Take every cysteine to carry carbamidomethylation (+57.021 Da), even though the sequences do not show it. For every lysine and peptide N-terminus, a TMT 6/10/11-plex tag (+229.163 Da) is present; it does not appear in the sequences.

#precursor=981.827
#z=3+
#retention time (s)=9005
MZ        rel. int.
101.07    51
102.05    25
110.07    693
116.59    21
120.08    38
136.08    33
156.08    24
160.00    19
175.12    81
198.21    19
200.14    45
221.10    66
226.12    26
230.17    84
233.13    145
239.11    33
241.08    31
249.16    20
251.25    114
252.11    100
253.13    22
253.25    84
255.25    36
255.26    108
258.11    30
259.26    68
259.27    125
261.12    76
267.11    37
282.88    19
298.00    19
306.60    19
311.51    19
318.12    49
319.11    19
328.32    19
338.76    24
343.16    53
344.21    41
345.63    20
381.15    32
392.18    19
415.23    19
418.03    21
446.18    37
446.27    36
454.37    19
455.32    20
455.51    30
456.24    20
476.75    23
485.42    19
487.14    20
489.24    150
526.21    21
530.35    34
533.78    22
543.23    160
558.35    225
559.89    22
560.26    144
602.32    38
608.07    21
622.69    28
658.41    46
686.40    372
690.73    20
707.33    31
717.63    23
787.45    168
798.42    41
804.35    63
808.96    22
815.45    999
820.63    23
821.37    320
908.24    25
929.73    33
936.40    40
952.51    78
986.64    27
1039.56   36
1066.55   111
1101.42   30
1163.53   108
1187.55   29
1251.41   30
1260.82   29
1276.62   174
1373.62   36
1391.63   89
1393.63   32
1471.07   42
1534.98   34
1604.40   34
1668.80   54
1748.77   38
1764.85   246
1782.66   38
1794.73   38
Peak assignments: 175.12: y1, 560.26: y4, 707.33: y5, 821.37: y6, 936.40: y7, 1163.53: y9, 1276.62: y10, 1391.63: y11, 1764.85: y14, 344.21: b1, 558.35: b3, 686.40: b4, 815.45: b5, 952.51: b6, 476.75: b6++, 1066.55: b7, 533.78: b7++, 318.12: y2-NH3, 446.18: y3-NH3, 543.23: y4-NH3, 804.35: y6-NH3, 1373.62: y11-H2O, 798.42: b5-NH3, 530.35: a3, 658.41: a4, 787.45: a5, 226.12: int PQ, 233.13: int PY-CO, 239.11: int EH-CO, 252.11: int HN, 258.11: int QE, 261.12: int PY, 267.11: int EH, 343.16: int DIN, 381.15: int EHN, 392.18: int YID, 456.24: int IDIN, 489.24: int PYID, 602.32: int PYIDI, 101.07: imm. Q, 102.05: imm. E, 110.07: imm. H, 120.08: imm. F, 136.08: imm. Y, 230.17: tag ion
ID: NTLQEHNIPYIDINLDNFPQCR
Est. probability: 0.99
PTMs: only the fixed ones; Chemical formula: C126[13C]4H200N35[15N]O40S; Backbone bonds with an ion: 15 of 21; Source protein: DEP domain-containing protein (MGAL_10B033962, A0A8B6E0F9); Protein's organism: Mytilus galloprovincialis; Order taken from the database: T2-L3, P9-I11, N14-L15, P19-C21

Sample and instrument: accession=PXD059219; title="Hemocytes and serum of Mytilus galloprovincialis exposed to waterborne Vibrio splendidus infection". The analysed material came from Mytilus galloprovincialis. Sample details: run type: fraction series; material: hemocytes; tmt mix: 5 control and 5 Vibrio splendidus infected pools; fraction: high pH fraction 5. The peptides come from proteins digested with trypsin. Instrument: LTQ Orbitrap Elite.